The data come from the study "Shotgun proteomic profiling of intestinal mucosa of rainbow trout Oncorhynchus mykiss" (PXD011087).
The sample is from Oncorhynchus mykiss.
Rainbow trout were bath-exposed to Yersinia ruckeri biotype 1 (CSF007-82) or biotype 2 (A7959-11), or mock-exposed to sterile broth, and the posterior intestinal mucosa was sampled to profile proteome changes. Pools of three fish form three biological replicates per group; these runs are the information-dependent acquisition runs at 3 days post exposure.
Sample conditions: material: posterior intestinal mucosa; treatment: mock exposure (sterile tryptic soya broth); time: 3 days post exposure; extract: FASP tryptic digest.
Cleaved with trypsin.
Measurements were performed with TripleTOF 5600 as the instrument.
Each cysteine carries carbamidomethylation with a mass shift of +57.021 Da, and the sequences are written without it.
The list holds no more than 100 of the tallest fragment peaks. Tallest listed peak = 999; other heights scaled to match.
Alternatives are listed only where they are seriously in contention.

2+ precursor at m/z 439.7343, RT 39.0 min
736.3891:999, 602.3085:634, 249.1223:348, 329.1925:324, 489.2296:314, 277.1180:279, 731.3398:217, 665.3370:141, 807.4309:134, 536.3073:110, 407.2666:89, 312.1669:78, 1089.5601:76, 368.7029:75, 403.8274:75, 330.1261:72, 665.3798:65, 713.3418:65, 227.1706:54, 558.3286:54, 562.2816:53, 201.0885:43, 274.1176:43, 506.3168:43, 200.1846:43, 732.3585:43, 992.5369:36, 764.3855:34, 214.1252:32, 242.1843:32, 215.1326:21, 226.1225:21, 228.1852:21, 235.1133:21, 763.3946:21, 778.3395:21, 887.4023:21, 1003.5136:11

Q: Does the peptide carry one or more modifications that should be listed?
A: No reportable modification.

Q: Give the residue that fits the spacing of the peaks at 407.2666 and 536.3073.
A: With a residue mass of 129.0426, glutamate (E) matches the gap of 129.0407.

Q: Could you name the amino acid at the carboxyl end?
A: It is lysine (K).

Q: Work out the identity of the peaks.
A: 407.2666 is y3 +FLK, 536.3073 is y4 +E, 736.3891 is y6 +AE, 368.7029 is y6^2, 807.4309 is y7 +A, 732.3585 is b7

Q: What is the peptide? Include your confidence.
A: AAAEEFLK
Reliability: very likely, 95%

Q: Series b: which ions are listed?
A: b7.

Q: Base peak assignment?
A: For m/z 736.3891, the assignment is y6: the last 6 residues (AEEFLK), charge 1+.

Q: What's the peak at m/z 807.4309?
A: At m/z 807.4309: y7, corresponding to the last 7 residues (AAEEFLK), charge 1+.